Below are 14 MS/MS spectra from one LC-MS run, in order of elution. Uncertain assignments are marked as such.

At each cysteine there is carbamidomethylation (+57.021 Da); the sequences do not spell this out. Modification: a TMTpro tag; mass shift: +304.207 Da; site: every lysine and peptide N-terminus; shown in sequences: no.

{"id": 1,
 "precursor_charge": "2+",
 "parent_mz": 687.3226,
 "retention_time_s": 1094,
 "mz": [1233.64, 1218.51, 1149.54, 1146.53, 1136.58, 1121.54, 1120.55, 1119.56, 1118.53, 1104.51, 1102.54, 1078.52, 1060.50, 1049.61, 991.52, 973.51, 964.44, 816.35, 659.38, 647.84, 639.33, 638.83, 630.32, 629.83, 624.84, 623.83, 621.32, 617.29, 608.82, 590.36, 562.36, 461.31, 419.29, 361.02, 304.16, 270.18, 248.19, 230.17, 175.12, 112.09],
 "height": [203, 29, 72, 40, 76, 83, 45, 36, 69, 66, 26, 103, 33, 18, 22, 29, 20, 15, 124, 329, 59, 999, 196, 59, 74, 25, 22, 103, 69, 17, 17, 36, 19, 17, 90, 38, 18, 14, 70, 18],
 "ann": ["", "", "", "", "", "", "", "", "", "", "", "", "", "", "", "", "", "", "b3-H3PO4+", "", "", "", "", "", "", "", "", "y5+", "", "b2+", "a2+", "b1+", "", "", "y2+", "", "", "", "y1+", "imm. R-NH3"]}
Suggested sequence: RES[Phospho]PSEER, probability 90%

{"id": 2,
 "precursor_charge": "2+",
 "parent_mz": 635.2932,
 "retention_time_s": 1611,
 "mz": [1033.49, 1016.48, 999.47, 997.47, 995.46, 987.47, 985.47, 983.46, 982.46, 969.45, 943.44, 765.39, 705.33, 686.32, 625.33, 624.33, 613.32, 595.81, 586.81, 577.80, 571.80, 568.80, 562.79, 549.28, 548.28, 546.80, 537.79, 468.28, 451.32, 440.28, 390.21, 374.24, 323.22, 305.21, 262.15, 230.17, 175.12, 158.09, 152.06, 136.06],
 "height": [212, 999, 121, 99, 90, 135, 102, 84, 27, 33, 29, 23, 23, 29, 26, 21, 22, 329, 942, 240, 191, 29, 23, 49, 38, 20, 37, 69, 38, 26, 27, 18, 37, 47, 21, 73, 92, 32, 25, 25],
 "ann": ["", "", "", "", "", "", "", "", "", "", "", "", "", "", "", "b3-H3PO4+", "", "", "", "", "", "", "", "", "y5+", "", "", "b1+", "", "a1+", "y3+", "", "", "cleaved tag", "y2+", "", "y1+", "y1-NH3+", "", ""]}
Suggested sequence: YSS[Phospho]GTQSR, probability 55%; alternatively YS[Phospho]SGTQSR, probability 35%

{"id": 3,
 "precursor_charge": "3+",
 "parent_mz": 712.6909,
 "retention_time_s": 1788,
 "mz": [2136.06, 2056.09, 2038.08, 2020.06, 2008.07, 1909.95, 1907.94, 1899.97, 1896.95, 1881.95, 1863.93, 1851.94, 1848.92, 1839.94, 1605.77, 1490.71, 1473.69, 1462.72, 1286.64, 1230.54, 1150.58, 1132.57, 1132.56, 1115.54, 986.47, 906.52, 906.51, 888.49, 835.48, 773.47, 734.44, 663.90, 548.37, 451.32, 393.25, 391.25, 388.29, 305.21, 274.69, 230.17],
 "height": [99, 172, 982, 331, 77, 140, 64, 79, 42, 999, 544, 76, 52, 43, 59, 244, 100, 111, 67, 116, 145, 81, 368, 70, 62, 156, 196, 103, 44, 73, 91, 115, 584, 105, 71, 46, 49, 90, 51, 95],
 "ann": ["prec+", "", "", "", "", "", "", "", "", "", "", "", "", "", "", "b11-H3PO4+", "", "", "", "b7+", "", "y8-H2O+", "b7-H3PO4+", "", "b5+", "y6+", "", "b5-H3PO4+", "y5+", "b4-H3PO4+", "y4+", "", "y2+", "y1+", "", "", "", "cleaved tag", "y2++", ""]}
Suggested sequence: RRSS[Phospho]DEDATGEPK, probability 55%; alternatively RRS[Phospho]SDEDATGEPK, probability 40%

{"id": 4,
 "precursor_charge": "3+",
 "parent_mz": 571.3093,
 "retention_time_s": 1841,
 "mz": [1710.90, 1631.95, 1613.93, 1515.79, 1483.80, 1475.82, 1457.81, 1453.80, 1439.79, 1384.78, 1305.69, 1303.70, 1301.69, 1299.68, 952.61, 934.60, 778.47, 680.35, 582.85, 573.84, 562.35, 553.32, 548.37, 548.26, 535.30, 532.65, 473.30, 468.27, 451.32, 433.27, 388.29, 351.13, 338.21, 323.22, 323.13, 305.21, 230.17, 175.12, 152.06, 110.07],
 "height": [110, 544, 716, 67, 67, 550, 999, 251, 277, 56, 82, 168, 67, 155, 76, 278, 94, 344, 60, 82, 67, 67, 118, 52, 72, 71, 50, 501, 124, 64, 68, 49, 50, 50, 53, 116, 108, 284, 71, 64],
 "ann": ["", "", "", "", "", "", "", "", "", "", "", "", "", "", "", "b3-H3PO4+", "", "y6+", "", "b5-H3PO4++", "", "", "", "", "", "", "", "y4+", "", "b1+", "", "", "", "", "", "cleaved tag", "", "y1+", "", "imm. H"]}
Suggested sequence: QKS[Phospho]PDGVHR, probability 99%

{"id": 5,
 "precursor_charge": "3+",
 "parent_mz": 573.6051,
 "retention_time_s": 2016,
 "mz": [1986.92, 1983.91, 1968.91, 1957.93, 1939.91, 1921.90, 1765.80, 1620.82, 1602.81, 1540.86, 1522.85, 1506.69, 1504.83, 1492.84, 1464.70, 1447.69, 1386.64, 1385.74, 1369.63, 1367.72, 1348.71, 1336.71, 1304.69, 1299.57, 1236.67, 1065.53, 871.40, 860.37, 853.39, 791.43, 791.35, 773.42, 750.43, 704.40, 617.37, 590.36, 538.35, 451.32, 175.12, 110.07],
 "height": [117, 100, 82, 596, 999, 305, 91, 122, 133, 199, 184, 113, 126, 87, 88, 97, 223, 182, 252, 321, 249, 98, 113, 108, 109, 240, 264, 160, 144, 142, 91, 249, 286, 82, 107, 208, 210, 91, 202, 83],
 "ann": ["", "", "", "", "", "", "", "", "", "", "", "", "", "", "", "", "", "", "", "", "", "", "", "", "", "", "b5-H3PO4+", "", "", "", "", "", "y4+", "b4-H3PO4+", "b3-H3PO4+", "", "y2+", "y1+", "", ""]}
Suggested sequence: S[Phospho]RSSS[Phospho]PDSK, probability 50%; alternatively SRS[Phospho]SS[Phospho]PDSK, probability 25%; alternatively SRSS[Phospho]S[Phospho]PDSK, probability 10%

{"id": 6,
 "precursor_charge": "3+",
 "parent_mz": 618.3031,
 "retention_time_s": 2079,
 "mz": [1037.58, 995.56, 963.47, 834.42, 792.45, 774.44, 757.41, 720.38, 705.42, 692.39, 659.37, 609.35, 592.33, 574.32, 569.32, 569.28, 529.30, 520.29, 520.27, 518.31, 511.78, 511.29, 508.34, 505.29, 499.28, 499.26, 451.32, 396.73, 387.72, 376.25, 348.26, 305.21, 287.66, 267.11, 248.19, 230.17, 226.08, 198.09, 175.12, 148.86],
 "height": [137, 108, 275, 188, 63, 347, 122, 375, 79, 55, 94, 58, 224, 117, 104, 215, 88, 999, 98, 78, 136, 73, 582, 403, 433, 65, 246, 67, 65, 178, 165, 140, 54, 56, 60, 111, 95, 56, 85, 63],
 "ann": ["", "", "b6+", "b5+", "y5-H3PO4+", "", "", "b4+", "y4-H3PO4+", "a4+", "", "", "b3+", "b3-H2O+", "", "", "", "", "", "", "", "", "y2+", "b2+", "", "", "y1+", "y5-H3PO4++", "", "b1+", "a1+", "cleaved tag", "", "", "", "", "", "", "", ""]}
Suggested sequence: AESQNESS[Phospho]QGK, probability 85%; alternatively AESQNES[Phospho]SQGK, probability 10%

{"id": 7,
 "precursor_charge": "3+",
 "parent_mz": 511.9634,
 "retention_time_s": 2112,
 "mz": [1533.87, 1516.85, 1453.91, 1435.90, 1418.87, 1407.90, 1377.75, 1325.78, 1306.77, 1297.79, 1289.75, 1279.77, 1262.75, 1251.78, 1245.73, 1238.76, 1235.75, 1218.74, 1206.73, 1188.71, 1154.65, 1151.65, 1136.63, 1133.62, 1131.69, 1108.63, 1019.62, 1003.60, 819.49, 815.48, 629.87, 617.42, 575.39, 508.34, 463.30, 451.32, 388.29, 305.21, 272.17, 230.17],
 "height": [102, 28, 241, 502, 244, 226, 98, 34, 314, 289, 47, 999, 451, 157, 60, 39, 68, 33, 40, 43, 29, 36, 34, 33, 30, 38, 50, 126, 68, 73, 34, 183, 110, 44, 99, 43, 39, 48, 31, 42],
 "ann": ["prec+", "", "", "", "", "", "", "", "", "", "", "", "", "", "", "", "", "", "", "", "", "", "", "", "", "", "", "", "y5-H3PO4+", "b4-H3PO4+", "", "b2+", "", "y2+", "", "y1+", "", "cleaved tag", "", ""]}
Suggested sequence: RRES[Phospho]LGK, probability 90%

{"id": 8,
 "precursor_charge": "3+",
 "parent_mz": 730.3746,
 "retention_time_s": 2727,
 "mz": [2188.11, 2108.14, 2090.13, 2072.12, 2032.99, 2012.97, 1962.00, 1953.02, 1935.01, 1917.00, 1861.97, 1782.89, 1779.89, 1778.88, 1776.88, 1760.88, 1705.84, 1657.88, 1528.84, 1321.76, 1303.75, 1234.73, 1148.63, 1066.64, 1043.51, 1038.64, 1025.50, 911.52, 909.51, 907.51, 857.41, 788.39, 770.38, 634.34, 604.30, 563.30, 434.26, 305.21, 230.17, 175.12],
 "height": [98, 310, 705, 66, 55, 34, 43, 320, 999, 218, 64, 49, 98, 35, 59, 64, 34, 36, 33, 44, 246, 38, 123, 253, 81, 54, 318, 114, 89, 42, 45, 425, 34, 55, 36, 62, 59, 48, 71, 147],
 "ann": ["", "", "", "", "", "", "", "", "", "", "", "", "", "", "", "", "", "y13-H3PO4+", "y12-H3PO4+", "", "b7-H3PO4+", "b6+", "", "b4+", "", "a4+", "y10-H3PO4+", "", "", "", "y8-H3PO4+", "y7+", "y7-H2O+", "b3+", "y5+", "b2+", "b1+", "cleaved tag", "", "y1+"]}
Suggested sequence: EEAKPAS[Phospho]PSSVQDR, probability 98%

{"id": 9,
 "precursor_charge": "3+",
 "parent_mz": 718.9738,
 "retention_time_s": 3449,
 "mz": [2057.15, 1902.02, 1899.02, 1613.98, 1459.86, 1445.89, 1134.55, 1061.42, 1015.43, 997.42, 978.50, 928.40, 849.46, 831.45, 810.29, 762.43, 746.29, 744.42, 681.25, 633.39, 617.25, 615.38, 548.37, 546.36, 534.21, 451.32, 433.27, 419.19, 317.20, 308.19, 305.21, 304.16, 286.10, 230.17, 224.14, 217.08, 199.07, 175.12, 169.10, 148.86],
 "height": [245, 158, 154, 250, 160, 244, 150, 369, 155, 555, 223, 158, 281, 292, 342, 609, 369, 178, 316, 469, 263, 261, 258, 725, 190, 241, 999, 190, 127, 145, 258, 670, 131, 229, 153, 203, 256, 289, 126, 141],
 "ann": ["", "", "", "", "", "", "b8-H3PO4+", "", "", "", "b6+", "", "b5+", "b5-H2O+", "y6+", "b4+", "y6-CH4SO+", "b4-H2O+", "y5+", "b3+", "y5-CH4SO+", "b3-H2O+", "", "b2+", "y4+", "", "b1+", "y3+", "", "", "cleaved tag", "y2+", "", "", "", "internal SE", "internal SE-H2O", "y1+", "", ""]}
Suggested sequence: QLSESESS[Phospho]LEM[Oxidation]DDER, probability 55%; alternatively QLSESES[Phospho]SLEM[Oxidation]DDER, probability 45%

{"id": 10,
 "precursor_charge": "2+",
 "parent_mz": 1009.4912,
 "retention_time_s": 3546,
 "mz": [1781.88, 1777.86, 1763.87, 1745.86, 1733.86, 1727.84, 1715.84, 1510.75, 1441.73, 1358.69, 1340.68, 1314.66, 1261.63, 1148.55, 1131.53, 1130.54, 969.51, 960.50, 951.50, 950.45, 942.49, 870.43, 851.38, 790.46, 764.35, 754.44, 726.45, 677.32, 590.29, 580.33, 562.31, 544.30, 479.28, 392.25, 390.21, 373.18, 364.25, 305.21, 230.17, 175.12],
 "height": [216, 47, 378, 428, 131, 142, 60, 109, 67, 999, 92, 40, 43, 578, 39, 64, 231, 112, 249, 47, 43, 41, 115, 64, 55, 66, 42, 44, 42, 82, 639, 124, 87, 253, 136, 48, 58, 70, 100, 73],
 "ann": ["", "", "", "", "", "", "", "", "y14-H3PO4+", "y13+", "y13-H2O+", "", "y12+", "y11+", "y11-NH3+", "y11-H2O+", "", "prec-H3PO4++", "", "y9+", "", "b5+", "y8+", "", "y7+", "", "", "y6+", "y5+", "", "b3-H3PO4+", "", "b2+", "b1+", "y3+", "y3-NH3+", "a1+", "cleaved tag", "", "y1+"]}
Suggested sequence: SST[Phospho]PLPTVSSSAENTR, probability 99%

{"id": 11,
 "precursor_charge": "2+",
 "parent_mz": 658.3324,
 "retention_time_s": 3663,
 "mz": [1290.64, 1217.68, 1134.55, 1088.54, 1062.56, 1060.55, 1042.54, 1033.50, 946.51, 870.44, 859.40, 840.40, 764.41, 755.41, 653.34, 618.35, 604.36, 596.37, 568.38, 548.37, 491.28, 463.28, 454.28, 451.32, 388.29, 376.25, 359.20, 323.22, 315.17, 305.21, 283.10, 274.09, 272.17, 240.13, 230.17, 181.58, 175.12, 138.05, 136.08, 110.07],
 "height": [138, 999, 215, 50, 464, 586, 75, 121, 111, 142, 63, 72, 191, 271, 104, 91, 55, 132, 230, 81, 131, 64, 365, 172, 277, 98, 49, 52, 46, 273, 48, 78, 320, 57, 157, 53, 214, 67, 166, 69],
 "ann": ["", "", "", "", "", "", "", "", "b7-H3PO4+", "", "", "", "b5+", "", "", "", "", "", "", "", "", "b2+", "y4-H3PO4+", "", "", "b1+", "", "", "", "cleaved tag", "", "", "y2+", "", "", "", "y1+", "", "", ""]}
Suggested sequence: ASVSDLS[Phospho]PR, probability 99%

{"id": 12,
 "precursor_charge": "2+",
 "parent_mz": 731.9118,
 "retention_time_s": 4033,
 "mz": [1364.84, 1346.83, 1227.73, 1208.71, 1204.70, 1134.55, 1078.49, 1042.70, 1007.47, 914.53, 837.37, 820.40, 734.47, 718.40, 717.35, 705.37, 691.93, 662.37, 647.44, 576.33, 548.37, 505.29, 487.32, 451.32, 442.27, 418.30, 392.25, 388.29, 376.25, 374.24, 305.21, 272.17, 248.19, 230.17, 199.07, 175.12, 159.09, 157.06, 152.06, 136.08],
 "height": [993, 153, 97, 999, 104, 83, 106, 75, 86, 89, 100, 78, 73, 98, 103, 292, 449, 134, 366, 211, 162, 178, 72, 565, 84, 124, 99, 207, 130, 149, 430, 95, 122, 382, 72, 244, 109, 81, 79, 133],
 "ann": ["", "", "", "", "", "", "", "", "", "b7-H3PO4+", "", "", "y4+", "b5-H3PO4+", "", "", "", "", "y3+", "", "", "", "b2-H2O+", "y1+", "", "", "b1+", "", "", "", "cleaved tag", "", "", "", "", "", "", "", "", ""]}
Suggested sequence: SLGS[Phospho]SPVK, probability 70%; alternatively S[Phospho]LGSSPVK, probability 15%; alternatively SLGSS[Phospho]PVK, probability 10%

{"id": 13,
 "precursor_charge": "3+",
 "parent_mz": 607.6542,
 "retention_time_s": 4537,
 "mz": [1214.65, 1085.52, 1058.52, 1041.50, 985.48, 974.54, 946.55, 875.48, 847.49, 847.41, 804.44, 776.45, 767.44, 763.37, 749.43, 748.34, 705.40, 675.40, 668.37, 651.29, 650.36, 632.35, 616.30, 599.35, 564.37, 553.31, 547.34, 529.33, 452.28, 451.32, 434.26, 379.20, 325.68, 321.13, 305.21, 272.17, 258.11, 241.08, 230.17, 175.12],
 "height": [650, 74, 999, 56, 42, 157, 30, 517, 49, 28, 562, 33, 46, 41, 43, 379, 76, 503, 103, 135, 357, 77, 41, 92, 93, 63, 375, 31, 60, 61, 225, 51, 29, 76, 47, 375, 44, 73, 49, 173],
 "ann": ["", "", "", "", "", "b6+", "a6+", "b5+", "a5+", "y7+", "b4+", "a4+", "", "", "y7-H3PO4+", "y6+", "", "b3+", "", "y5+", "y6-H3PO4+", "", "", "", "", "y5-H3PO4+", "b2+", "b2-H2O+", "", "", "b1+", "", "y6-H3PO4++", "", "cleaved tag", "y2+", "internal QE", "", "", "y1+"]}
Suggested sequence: ELQEAVVPPTT[Phospho]PR, probability 85%; alternatively ELQEAVVPPT[Phospho]TPR, probability 10%

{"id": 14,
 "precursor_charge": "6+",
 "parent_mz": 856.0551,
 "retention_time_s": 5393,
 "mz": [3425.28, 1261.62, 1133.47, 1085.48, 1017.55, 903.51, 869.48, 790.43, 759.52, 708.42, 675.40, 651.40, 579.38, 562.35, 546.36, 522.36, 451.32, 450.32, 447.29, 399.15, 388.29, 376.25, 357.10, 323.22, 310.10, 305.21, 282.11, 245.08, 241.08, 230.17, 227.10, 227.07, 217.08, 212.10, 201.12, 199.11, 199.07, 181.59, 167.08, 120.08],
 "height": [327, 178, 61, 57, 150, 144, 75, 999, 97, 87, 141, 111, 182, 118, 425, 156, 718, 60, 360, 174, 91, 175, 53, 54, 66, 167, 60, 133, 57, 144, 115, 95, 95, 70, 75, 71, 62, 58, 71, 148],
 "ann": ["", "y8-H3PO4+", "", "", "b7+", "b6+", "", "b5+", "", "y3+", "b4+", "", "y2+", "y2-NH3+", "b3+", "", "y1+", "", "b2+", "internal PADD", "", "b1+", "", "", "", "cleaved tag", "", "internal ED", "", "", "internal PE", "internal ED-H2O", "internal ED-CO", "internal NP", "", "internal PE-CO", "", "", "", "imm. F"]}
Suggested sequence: AAVEDINPADDPNNQGEDEFEEAEQVREENLPEES[Phospho]EEQK, probability 90%

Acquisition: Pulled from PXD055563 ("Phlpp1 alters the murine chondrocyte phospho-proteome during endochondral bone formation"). Organism of origin: Mus musculus. Sample conditions: material: chondrocytes; extract: phosphopeptide enriched (Fe-NTA); fraction: 12. The peptides result from digestion with trypsin. Instrument: Orbitrap Fusion Lumos.